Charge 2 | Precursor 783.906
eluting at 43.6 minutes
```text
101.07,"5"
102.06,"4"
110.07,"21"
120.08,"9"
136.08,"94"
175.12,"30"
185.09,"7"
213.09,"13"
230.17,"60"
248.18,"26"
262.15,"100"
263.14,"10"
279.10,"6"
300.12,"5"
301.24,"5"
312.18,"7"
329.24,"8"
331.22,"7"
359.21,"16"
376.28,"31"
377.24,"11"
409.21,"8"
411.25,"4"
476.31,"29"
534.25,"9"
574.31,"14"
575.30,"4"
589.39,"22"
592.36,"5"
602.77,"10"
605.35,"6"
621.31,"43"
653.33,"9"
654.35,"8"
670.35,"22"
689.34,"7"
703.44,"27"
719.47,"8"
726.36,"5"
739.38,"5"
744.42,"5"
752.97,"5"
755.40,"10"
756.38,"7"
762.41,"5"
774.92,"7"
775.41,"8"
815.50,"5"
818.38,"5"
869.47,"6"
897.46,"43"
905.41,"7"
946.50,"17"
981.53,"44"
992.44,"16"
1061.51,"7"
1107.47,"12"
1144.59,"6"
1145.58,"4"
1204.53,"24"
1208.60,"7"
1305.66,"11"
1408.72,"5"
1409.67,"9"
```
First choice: (+229.16)-EFDYLPPVDSR - very high
Mods: a TMT 6/10/11-plex tag on the N-terminus
Chemical formula: C69[13C]4H108N15[15N]O22
Calculated monoisotopic mass: 1565.7929 Da
Intensity explained: 49%
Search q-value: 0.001
Matched peaks:
- 102.06: Imm-E
- 120.08: Imm-F
- 136.08: Imm-Y
- 175.12: y1
- 230.17: cleaved tag
- 262.15: y2
- 279.10: internal DY
- 331.22: a1
- 359.21: b1
- 409.21: internal PPVD
- 621.31: b3
- 653.33: y6-NH3
- 670.35: y6
- 869.47: a5
- 897.46: b5
- 946.50: y8
- 1208.60: y10
- 1305.66: b9

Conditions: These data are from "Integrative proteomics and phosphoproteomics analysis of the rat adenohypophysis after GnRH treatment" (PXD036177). Species: Rattus norvegicus. Experimental condition: material: adenohypophysis; multiplexed conditions: negative control and GnRH (gonadorelin) treated. The digesting enzyme was trypsin. Fragmentation was carried out by HCD, with Q Exactive HF as the instrument.